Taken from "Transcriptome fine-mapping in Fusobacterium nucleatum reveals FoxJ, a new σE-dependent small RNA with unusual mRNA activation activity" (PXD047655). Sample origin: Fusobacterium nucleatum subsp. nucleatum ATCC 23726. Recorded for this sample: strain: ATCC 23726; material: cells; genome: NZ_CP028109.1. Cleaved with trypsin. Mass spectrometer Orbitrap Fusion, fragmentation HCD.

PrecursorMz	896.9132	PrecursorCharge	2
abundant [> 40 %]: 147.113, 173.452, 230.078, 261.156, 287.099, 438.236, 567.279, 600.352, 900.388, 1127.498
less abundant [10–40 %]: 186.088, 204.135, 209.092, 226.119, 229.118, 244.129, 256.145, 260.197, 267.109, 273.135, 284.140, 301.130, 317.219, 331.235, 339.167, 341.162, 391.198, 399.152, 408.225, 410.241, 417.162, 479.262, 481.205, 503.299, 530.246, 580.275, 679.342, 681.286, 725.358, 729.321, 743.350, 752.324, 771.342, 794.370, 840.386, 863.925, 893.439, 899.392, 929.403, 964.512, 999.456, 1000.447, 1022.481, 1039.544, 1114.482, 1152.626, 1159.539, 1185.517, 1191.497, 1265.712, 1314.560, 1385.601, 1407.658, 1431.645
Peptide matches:
1) DNGVTFHEVDAEAFNK (99%)
Modified residues: none; Chemical formula: C78H113N21O28; Theoretical neutral mass: 1791.8064 Da; Share of listed intensity explained: 41%; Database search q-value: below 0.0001; Taxon: Fusobacterium nucleatum; Neutral mass: 1791.812 Da; Order not fixed by the main ion series: D1-N2, T5-F6
Peak annotations: [(147.113, "y1"), (230.078, "b2"), (244.129, "y2-NH3"), (261.156, "y2"), (287.099, "b3"), (391.198, "y3-NH3"), (408.225, "y3"), (479.262, "y4"), (481.205, "internal HEVD"), (580.275, "y10++"), (679.342, "y6"), (743.350, "a7"), (771.342, "b7"), (794.370, "y7"), (893.439, "y8"), (900.388, "b8"), (999.456, "b9"), (1022.481, "y9"), (1114.482, "b10"), (1159.539, "y10"), (1185.517, "b11"), (1314.560, "b12"), (1385.601, "b13"), (1407.658, "y12")]
Probable second peptide in the scan: M[+15.9949]RQELDDATDPWGIK [z=2] - y2 260.197, y3 317.219, y4 503.299, y5 600.352, b10 1191.497